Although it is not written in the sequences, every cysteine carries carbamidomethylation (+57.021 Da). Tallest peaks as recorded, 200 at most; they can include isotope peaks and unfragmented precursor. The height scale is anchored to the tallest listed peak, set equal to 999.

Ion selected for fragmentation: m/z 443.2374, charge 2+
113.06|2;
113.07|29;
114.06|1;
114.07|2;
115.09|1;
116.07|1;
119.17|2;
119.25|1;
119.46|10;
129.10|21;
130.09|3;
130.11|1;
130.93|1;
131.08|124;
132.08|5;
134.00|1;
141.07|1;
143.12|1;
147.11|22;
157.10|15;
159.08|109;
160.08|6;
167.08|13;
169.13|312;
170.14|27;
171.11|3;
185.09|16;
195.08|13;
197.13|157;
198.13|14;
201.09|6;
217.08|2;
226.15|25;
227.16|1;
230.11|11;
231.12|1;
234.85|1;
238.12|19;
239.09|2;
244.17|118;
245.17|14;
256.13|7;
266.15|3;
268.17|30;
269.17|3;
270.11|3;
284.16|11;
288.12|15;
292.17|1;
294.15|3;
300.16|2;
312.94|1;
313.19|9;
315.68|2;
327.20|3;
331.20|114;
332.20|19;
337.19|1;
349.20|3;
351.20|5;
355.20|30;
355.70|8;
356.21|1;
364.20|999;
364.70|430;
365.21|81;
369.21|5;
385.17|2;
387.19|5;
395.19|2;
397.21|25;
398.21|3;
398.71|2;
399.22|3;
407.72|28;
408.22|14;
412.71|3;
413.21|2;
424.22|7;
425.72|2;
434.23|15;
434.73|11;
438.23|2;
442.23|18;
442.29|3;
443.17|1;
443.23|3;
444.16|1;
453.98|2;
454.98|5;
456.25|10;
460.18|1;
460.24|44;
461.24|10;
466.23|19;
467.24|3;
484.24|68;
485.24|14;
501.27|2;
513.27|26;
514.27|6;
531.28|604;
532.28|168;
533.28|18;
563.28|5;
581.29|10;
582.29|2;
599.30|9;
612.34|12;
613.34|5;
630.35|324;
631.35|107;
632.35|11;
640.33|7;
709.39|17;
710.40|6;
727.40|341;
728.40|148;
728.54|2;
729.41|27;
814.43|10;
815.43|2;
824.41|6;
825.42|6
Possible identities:
#1 ASPVAESPK | almost certain, 99%
Mods: none; Precursor error: -0.1 ppm; Bonds covered: 8 of 8; Protein match: Polyhomeotic-like protein 1 (PHC1, P78364); Species: Homo sapiens; Order taken from the database: none
Peak labels:
ion	m/z
y1	147.11
y2	244.17
y3	331.20
y4	460.24
y5	531.28
y6	630.35
y6++	315.68
y7	727.40
y7++	364.20
y8	814.43
y8++	407.72
b2	159.08
b3	256.13
b4	355.20
y1-H2O	129.10
y1-NH3	130.09
y2-H2O	226.15
y3-H2O	313.19
y4-H2O	442.23
y5-H2O	513.27
y6-H2O	612.34
y7-H2O	709.39
b2-H2O	141.07
b3-H2O	238.12
b4-H2O	337.19
a2	131.08
a4	327.20
precursor-H2O++	434.23
int VA-CO	143.12
int SP-CO	157.10
int SP-H2O	167.08
int PV-CO	169.13
int VA	171.11
int SP	185.09
int PV	197.13
int AE	201.09
int ES	217.08
int SPV-H2O	266.15
int PVA	268.17
int AES-H2O	270.11
int SPV	284.16
int AES	288.12
int VAE	300.16
int AESP	385.17
int VAES	387.19
int PVAE	397.21
int PVAES	484.24
int PVAESP	581.29
y1-H2O iso1	130.11
a2 iso1	132.08
b2 iso1	160.08
int PV-CO iso1	170.14
int PV iso1	198.13
y2-H2O iso1	227.16
y2 iso1	245.17
int PVA iso1	269.17
y3 iso1	332.20
y7++ iso1	364.70
y7++ iso2	365.21
int PVAE iso1	398.21
y8++ iso1	408.22
precursor-H2O++ iso1	434.73
y4-H2O iso1	443.23
y4 iso1	461.24
int PVAES iso1	485.24
y5-H2O iso1	514.27
y5 iso1	532.28
y5 iso2	533.28
int PVAESP iso1	582.29
y6-H2O iso1	613.34
y6 iso1	631.35
y6 iso2	632.35
y7-H2O iso1	710.40
y7 iso1	728.40
y7 iso2	729.41
y8 iso1	815.43

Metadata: The sample was taken from Homo sapiens. The proteins had been digested by trypsin. Which fragmentation method? HCD.